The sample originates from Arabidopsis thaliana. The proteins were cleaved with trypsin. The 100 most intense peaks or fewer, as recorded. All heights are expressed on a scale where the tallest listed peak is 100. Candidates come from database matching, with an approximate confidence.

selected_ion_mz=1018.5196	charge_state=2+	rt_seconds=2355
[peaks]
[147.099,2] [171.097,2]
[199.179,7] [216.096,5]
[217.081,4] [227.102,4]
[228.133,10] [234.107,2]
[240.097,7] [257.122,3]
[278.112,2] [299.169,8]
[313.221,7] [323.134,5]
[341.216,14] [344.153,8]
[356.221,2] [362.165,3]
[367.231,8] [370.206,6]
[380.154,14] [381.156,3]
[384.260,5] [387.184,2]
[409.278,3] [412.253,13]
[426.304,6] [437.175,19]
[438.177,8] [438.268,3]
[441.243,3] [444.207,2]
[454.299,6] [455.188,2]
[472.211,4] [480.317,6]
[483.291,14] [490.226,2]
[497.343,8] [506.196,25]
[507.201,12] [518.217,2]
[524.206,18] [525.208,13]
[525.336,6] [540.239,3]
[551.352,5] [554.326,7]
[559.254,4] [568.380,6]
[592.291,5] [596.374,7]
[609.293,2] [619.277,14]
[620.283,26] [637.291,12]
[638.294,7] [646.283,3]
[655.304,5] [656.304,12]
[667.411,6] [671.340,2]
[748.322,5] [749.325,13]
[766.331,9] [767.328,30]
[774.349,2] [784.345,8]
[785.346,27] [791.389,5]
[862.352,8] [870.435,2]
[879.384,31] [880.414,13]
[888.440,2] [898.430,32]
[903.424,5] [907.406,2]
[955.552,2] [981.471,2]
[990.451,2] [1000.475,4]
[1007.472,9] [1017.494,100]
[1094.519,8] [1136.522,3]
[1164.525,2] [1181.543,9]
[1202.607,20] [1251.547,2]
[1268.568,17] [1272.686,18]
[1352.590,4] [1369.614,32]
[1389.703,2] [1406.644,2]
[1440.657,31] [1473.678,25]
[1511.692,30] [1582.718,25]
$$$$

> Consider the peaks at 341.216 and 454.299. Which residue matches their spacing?
Observed 113.083, residue mass 113.084, matched to leucine or isoleucine (L/I).

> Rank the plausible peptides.
LLGGLAAATSSSKPEYQQQS
Estimated confidence: secure, 99%
Other contenders: n/a

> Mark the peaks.
a2 at 199.179, y2-18 at 216.096, y2-17 at 217.081, int(LGG) at 228.133, y2 at 234.107, int(GGLA) at 299.169, a4 at 313.221, b4 at 341.216, y3-18 at 344.153, y3 at 362.165, a5 at 426.304, b5 at 454.299, y4-18 at 472.211, y4 at 490.226, a6 at 497.343, b6 at 525.336, a7 at 568.380, b7 at 596.374, int(PEYQQ) at 646.283, b8 at 667.411, y7-17 at 862.352, y7 at 879.384, y8-17 at 990.451, y8 at 1007.472, y10 at 1181.543, y11-17 at 1251.547, y11 at 1268.568, y12-17 at 1352.590, y12 at 1369.614, y13 at 1440.657, y14 at 1511.692, y15 at 1582.718

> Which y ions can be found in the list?
y2, y3, y4, y7, y8, y10, y11, y12, y13, y14 and y15.

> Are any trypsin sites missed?
There are none.